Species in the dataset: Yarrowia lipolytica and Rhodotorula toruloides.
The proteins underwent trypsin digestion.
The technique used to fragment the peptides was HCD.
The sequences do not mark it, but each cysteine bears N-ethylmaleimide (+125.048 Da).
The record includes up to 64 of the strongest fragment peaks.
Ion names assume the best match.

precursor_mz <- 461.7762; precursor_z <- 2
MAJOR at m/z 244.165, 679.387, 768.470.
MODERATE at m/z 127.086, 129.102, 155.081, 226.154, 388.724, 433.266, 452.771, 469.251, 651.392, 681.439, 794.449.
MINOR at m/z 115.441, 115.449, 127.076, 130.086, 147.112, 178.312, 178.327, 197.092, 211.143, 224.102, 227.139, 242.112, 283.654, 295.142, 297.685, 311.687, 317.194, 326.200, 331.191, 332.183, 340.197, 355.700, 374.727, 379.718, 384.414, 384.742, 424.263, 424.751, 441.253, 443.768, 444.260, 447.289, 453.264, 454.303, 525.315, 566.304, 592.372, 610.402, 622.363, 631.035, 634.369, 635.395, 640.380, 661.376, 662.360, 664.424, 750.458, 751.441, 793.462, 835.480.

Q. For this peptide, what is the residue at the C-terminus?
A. It is lysine (K).

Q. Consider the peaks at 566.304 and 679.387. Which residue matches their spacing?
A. The gap is 113.083, which matches leucine or isoleucine (L/I), residue mass 113.084.

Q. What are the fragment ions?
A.
147.112 y1
244.165 y2
454.303 y4
610.402 y5
681.439 y6
768.470 y7
384.742 y7++
433.266 y8++
155.081 b2
242.112 b3
469.251 b5
566.304 b6
283.654 b6++
679.387 b7
340.197 b7++
388.724 b8++
129.102 y1-H2O
130.086 y1-NH3
226.154 y2-H2O
227.139 y2-NH3
750.458 y7-H2O
751.441 y7-NH3
424.263 y8-H2O++
424.751 y8-NH3++
224.102 b3-H2O
295.142 b4-H2O
661.376 b7-H2O
662.360 b7-NH3
331.191 b7-H2O++
379.718 b8-H2O++
127.086 a2
441.253 a5
651.392 a7
452.771 precursor-H2O++
453.264 precursor-NH3++
211.143 int(PL)
622.363 int(PSARPL)

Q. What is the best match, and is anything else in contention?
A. GPSARPLPK, probability 0.99

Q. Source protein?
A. Putative membrane protein (FGENESH: predicted gene_3.370, A0A0K3CAY7, Rhodotorula toruloides), residues 22 to 30; it is shared, with other genes numbering 2.